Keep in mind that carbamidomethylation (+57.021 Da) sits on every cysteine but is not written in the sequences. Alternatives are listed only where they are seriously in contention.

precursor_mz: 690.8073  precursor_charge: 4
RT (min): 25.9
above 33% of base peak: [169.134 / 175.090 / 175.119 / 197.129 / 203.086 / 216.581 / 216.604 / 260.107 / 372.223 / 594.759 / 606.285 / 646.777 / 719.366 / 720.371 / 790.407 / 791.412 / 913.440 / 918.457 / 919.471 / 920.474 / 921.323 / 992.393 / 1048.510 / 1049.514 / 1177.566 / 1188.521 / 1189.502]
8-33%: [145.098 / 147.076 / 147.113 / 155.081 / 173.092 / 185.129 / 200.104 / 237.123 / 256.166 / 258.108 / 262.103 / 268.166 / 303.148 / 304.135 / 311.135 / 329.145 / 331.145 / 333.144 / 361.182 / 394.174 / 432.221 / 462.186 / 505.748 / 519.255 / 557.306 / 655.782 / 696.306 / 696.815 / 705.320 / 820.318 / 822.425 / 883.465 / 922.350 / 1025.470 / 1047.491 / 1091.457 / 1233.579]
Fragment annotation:
mz,ion
147.11,y1
169.13,a2
197.13,b2
394.17,y3
594.76,y10++
696.31,b13-H2O++
705.32,b13++
820.32,y6
992.39,y8
1091.46,y9
1188.52,y10
Candidates:
1. VPGCAHHADSLYTYPVATECHCSK (prob. 90%)
Calculated monoisotopic mass: 2759.1890 Da
Share of listed intensity explained: 19%
Bond coverage: 8 of 23
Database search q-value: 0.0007
Precursor neutral mass: 2759.200 Da
Likely co-fragmented peptide: MAGAEQALSSAGER (2+), giving y1 175.12, b2 203.09, b3 260.11, b4 331.15, y3 361.18, y4 432.22, y5 519.26, y6 606.29, y7 719.37, y8 790.41

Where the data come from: Sample: Bos taurus. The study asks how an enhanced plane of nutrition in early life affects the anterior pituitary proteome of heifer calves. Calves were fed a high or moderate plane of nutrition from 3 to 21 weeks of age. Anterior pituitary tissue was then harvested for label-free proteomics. Sample conditions: material: anterior pituitary; time: 21 weeks of age. The peptides result from digestion with trypsin. Spectra from Q Exactive HF, fragmentation method HCD.